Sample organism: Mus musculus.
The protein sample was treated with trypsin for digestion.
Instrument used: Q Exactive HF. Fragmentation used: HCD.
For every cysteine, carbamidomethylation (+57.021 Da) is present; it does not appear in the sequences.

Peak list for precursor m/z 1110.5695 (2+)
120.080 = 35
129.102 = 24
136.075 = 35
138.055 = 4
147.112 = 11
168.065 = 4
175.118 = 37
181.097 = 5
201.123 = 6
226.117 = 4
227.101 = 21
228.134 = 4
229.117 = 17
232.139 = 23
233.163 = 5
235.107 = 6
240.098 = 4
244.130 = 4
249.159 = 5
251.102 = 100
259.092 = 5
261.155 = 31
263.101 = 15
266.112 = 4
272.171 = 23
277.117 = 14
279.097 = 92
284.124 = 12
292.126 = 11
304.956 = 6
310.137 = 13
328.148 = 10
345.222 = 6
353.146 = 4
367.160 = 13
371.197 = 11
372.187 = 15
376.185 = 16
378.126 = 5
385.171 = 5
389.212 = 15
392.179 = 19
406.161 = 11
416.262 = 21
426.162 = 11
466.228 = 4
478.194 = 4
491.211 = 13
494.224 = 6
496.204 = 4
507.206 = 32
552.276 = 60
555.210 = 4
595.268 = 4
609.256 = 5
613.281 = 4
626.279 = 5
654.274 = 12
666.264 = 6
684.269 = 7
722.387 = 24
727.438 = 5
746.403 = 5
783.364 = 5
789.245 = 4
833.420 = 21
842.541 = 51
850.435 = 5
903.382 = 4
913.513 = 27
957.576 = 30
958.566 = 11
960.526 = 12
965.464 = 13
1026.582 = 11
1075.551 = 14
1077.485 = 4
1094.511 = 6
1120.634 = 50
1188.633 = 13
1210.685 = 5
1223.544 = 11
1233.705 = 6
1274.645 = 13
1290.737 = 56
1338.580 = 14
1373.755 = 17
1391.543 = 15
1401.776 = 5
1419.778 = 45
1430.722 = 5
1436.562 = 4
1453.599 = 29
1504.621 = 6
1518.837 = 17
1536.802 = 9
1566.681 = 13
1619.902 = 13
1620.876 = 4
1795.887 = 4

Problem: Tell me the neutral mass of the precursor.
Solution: M = (m/z − 1.00728) × 2 = 2219.124 Da.

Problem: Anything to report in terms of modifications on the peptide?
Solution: Yes. Modification entry: deamidation on N13.

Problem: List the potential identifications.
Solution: STEGPETVEGIYN(+0.98)TVLLAIGR, almost certain

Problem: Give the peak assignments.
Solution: 175.118: y1, 232.139: y2, 345.222: y3, 416.262: y4, 842.541: y8, 957.576: y9, 1120.634: y10, 1233.705: y11, 1290.737: y12, 1419.778: y13, 1518.837: y14, 1619.902: y15, 1401.776: y13-H2O, 266.112: int EGP-H2O, 284.124: int EGP, 310.137: int PET-H2O, 328.148: int PET, 385.171: int TEGP, 392.179: int IYN(+0.98), 613.281: int PETVEG, 136.075: imm(Y)